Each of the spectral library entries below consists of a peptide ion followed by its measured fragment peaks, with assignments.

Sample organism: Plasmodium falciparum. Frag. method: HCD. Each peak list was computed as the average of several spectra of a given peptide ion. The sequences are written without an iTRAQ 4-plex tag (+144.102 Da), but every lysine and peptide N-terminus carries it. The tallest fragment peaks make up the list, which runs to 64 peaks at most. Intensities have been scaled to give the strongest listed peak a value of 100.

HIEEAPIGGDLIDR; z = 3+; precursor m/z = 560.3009
102.056 21 = E immonium
110.072 26 = H immonium
129.103 16
130.087 8
133.087 32
136.077 43
145.109 31 = cleaved tag
147.114 7
155.071 13
175.120 66 = y1
177.113 11
179.066 8
183.150 46 = int. PI-CO
201.125 12
204.136 9
211.145 8 = int. PI
213.089 10
217.083 8
228.184 7
230.079 8 = int. GGD
244.095 8
261.135 14
262.653 11 = b3 2+
270.147 10
273.121 8 = y2-NH3
282.170 27 = b1
287.174 13
290.148 10 = y2
291.217 71
315.168 9
327.175 21 = b4 2+
343.164 14 = int. IGGD
348.239 11
353.688 8 = b5-H2O 2+
362.694 31 = b5 2+
395.255 23 = b2
402.250 11
403.232 12 = y3
404.302 10
411.222 7 = b6 2+
420.259 10
435.272 15
438.287 11
440.243 8
454.282 8
459.271 16
472.268 7
475.266 8
516.318 39 = y4
524.299 21 = b3
531.294 10
585.352 9
608.369 8
615.355 10
631.346 8 = y5
653.343 43 = b4
671.352 11
688.368 19 = y6
701.364 8
706.370 8 = b5-H2O
724.380 63 = b5
745.389 100 = y7
858.475 24 = y8
955.528 12 = y9
Confidence: high, 99%

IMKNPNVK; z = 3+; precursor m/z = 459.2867
145.108 69 = cleaved tag
175.119 24
195.076 5
212.103 15 = int. NP
228.182 16
230.198 15 = a1
246.193 5
258.193 22 = b1
291.215 100 = y1
301.198 26
317.221 17
331.219 24 = b3 2+
365.730 9
374.243 34
387.245 8 = int. KN
387.740 6
388.241 81 = b4 2+
389.235 13 = b2
390.284 60 = y2
400.269 6
404.245 7 = int. MK
415.242 8
432.240 9
436.768 19 = b5 2+
438.948 6
444.279 8
452.945 8
453.279 13
453.612 78 = precursor-NH3 3+
470.274 5
471.273 7
479.792 11
487.300 18 = y3-NH3
493.788 38 = b6 2+
494.314 16 = y6 2+
499.798 17
504.327 36 = y3
515.295 11
517.330 8
518.288 13 = int. MKN
529.325 5
543.325 6 = b7 2+
546.284 5
551.321 11 = y7-NH3 2+
558.832 5
559.333 7
559.834 65 = y7 2+
565.318 14
583.369 12 = y4-H2O
584.356 5 = y4-NH3
601.380 92 = y4
607.863 22
615.875 11
616.376 96
622.363 6
631.373 21
659.365 8
661.431 6 = b3
698.396 6 = y5-NH3
715.422 17 = y5
773.403 19
775.476 23 = b4
974.559 9
1087.643 9
Confidence: high, 99%

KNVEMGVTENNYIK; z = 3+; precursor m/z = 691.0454
136.076 6 = Y immonium
140.070 3
145.109 12 = cleaved tag
175.118 3
181.061 3
195.158 3
228.182 3
246.193 6
266.178 4 = b2 2+
288.202 3
289.211 3
291.215 71 = y1
301.198 3
301.715 24
315.712 16 = b3 2+
366.236 8
380.233 43 = b4 2+
402.247 6
404.299 61 = y2
436.749 4 = b5-H2O 2+
438.737 5
445.754 17 = b5 2+
465.256 5 = b6-H2O 2+
473.263 5
473.764 10
474.264 100 = b6 2+
486.315 4
509.802 20
523.799 21 = b7 2+
531.348 8 = b2
552.313 5
564.818 3
565.318 31 = b8-H2O 2+
567.362 28 = y3
574.325 10 = b8 2+
577.346 3
602.423 6 = a3
615.840 3
629.838 10 = b9-H2O 2+
630.417 12 = b3
633.374 3
638.843 8 = b9 2+
648.332 6
673.891 3
677.068 3
681.406 19 = y4
682.418 6 = y4 isotope
685.039 3 = precursor-H2O 3+
685.371 7 = precursor-NH3 3+
695.869 5 = b10 2+
701.458 5
731.466 4 = a4
753.388 3
759.459 23 = b4
778.423 6 = y5-NH3
795.447 18 = y5
862.508 3 = a5
890.501 9 = b5
907.466 5 = y6-NH3
924.488 8 = y6
947.521 20 = b6
1008.510 5 = y7-NH3
1025.534 7 = y7
1046.589 8 = b7
Confidence: high, 99%

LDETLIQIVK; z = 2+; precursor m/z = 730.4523
110.072 17
127.087 4
129.102 9
136.076 17
141.102 2
143.118 3
145.109 58 = cleaved tag
169.097 8
175.119 5
183.150 11
187.144 3 = int. TL-CO
197.129 3 = int. TL-H2O
199.181 4 = int. LI-CO
200.140 2
201.124 3
211.145 8
213.087 5
215.139 5 = int. TL
227.176 3 = int. LI
228.135 7
228.183 7
230.198 13 = a1
242.150 13 = int. IQ
246.193 4
258.194 15 = b1
289.212 2
291.215 100 = y1
298.140 3
301.200 4
355.234 8 = int. LIQ
373.221 37 = b2
388.270 9
390.284 52 = y2
404.300 3
459.210 6 = int. DETL
474.269 6 = a3
502.265 21 = b3
503.369 20 = y3
554.283 2
559.285 5
572.294 4
575.280 4
585.302 25 = b4-H2O
603.312 25 = b4
613.417 5 = y4-H2O
614.401 13 = y4-NH3
631.428 14 = y4
672.370 4
688.402 5 = a5
698.386 13 = b5-H2O
716.397 27 = b5
721.453 2 = precursor-H2O 2+
744.512 12 = y5
829.482 11 = b6
857.596 5 = y6
957.540 8 = b7
958.645 4 = y7
1070.625 2 = b8
1087.686 2 = y8
1202.713 4 = y9
1315.797 5
Confidence: high, 99%